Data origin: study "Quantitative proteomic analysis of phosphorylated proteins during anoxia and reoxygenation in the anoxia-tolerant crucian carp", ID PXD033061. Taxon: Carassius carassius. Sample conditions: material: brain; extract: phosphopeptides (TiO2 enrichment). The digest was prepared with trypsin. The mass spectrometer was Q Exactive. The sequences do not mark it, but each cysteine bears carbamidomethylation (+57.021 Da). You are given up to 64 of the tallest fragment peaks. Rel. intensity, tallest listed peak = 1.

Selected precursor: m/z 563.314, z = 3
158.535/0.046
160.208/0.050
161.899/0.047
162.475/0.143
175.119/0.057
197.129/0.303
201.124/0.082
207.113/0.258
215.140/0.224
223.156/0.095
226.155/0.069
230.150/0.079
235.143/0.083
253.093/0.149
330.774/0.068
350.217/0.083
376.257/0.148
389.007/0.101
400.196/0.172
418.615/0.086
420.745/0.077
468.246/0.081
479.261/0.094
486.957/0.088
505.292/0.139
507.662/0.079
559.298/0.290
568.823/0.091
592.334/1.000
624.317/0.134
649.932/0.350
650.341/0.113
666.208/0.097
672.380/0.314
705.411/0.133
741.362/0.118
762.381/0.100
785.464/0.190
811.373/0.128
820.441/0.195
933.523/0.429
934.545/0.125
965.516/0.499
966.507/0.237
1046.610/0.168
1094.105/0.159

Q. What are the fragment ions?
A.
376.26 y(3)
505.29 y(4)
592.33 y(5)
705.41 y(6)
820.44 y(7)
933.52 y(8)
1046.61 y(9)
624.32 b(5)-H2O
965.52 b(8)-H2O
215.14 a(2)
350.22 VHI internal
400.20 YVH internal
479.26 HILD internal

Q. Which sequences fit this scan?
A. EIYVHILDLSETKK - 99%

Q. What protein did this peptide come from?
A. Dehydrogenase/reductase SDR family member 12-like (LOC113058784, A0A6P6LH05, Carassius auratus), residues 92 to 105; the same sequence is also encoded elsewhere (other genes: 1).

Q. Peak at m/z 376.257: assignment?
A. You are looking at y(3) at m/z 376.257, which corresponds to the last 3 residues (TKK), charge 1+.